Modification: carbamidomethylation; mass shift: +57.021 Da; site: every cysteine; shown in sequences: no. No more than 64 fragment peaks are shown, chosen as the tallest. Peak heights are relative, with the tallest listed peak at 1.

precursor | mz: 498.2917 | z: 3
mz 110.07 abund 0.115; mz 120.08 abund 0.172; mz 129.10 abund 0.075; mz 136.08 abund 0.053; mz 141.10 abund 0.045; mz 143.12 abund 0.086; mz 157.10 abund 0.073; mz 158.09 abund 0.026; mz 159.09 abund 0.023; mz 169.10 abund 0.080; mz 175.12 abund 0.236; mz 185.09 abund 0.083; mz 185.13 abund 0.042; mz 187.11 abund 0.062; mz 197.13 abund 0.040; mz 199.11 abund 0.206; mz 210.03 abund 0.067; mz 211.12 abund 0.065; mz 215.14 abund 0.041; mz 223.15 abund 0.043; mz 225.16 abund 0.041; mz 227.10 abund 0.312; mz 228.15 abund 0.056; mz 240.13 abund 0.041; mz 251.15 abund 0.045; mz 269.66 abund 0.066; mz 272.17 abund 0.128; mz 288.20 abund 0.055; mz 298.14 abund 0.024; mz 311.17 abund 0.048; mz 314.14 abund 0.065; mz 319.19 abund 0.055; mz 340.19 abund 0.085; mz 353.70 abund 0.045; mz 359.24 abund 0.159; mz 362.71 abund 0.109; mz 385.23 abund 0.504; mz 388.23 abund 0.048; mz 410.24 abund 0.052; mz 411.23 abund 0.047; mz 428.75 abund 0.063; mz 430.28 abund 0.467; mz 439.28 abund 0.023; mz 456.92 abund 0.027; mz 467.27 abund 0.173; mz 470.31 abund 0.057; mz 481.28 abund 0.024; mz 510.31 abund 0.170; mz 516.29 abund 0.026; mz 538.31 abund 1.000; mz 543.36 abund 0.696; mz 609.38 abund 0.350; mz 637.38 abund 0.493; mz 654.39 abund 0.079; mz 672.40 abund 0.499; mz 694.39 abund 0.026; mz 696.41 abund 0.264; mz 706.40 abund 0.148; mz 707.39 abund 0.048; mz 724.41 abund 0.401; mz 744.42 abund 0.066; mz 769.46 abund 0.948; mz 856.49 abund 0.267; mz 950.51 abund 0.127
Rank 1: ARPAAAVSPELAALR (confidence 99%)
Modifications: none
Molecular formula: C65H113N21O19
Monoisotopic mass: 1491.8522 Da
Precursor mass error: +0.7 ppm
Matched intensity: 87%
Bonds covered: 11 of 14
Measured neutral mass: 1491.853 Da
Order not fixed by the main ion series: A1-R2, P3-A5
Peaks accounted for: {"175.12": "y1", "288.20": "y2", "359.24": "y3", "430.28": "y4", "543.36": "y5", "672.40": "y6", "769.46": "y7", "385.23": "y7++", "856.49": "y8", "428.75": "y8++", "228.15": "b2", "467.27": "b5", "538.31": "b6", "269.66": "b6++", "637.38": "b7", "319.19": "b7++", "724.41": "b8", "362.71": "b8++", "950.51": "b10", "158.09": "y1-NH3", "654.39": "y6-H2O", "211.12": "b2-NH3", "706.40": "b8-H2O", "353.70": "b8-H2O++", "439.28": "a5", "510.31": "a6", "609.38": "a7", "696.41": "a8", "141.10": "PA-CO internal", "157.10": "SP-CO internal", "169.10": "PA internal", "185.09": "SP internal", "185.13": "LA internal", "187.11": "VS internal", "199.11": "PE-CO internal", "227.10": "PE internal", "240.13": "PAA internal", "311.17": "PAAA internal", "314.14": "SPE internal", "340.19": "PEL internal", "410.24": "PAAAV internal", "411.23": "PELA internal"}

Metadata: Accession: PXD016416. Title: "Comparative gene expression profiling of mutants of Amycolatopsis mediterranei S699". The sample analysed here came from Amycolatopsis mediterranei S699. The digesting enzyme was trypsin. MS used: Q Exactive.